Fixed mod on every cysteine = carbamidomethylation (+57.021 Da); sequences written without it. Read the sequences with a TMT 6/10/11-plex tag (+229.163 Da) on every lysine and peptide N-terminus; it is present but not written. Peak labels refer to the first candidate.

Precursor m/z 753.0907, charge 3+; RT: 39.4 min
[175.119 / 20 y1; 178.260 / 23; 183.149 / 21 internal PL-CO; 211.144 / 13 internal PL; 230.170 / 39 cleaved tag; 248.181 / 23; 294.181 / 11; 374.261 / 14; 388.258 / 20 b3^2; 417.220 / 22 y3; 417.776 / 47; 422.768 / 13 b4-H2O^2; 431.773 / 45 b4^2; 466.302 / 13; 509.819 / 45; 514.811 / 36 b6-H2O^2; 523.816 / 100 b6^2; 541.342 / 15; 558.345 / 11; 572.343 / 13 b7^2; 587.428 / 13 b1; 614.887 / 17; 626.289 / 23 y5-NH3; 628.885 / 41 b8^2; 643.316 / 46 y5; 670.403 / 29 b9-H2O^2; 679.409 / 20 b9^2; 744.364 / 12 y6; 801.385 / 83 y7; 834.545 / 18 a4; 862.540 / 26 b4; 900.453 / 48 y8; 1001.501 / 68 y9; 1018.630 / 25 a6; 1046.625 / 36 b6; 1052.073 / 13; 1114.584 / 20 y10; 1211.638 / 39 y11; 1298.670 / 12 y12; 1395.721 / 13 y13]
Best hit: KTSSPSPLTVGTPENQR
Reliability: secure
Other contenders: none close
PTMs: only the fixed ones
Formula: C91[13C]8H167N25[15N]2O32
Theoretical neutral mass: 2256.2480 Da
Mass error: +1.0 ppm
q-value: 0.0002
Measured neutral mass: 2256.250 Da

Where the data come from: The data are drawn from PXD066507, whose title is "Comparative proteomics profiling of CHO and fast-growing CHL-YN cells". organism=Cricetulus griseus. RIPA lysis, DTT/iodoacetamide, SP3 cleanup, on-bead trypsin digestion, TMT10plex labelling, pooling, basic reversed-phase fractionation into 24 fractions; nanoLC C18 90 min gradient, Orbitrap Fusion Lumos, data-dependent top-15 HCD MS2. Proteins were subjected to digestion with trypsin. Note that the data were acquired on Orbitrap Fusion Lumos with HCD fragmentation.